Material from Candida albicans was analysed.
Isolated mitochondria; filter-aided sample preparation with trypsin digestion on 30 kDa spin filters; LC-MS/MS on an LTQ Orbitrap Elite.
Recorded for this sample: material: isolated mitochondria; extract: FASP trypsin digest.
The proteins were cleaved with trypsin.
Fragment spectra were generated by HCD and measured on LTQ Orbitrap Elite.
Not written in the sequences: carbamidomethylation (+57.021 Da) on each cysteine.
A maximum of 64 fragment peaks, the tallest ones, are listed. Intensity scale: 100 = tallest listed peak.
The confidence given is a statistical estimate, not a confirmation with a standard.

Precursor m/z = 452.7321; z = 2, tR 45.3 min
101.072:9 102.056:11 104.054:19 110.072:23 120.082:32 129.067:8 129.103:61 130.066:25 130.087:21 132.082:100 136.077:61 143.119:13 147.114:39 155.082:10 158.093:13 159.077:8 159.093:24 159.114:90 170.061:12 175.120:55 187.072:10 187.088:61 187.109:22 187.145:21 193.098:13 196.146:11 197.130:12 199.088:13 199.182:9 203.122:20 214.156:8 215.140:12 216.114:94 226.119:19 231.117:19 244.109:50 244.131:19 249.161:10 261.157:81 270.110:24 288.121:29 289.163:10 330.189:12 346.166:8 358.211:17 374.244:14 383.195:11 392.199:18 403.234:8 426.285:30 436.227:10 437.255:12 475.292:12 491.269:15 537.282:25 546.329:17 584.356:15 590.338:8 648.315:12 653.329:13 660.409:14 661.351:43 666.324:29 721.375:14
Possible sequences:
- GWDATINK: 0.99
Molecular formula: C40H61N11O13; Monoisotopic mass: 903.4450 Da; Bonds covered: 6 of 7; Species: Candida albicans; Stretches of unproven order: G1-W2
Marked peaks:
a2	216.114
y2	261.157
y1-H2O	129.103
b2	244.109
y6	661.351
y1	147.114
int. DAT	288.121
immonium W	159.093
int. DAT-H2O	270.110
y1-NH3	130.087
y2-NH3	244.131
y5	546.329
y3	374.244
y4	475.292